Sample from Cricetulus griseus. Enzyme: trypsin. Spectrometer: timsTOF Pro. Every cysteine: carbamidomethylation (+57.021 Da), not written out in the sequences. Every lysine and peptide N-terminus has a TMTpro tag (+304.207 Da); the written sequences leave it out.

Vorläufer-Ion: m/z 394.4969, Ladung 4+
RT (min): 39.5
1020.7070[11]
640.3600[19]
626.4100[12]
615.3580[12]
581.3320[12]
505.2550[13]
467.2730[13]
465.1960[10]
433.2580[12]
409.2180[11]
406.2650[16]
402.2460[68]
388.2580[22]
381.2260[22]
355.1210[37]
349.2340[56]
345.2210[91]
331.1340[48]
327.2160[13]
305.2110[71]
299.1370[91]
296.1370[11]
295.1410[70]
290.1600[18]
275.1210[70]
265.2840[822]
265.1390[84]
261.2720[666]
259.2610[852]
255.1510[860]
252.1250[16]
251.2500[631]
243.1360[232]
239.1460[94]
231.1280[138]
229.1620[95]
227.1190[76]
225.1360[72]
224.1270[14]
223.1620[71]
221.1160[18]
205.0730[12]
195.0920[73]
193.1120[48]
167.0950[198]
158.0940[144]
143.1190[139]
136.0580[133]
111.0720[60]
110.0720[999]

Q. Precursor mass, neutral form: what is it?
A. 1573.958 Da, calculated as (m/z − 1.00728) × 4.

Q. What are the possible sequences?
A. TKPTHGIGR (prob. 95%)

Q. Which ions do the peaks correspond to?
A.
345.2210 → y3
402.2460 → y4
640.3600 → y6
406.2650 → b1
158.0940 → y1-NH3
327.2160 → y3-H2O
193.1120 → y4-NH3(2+)
110.0720 → Imm-H